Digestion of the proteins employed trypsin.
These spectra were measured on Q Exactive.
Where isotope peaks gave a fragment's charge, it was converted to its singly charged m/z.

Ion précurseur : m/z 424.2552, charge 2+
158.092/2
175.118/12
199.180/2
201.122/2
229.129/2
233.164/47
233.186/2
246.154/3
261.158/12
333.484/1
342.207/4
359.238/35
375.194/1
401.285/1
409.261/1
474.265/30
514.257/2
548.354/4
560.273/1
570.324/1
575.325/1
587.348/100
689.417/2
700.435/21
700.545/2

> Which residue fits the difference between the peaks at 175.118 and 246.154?
The residue matching the gap of 71.036 is alanine (A), residue mass 71.037.

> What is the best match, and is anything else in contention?
FLLDIAR - very high

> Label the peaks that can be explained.
158.092 is y1-NH3, 175.118 is y1, 229.129 is y2-NH3, 233.164 is a2, 246.154 is y2, 261.158 is b2, 342.207 is y6-NH3^2, 359.238 is y3, 474.265 is y4, 570.324 is y5-NH3, 587.348 is y5, 700.435 is y6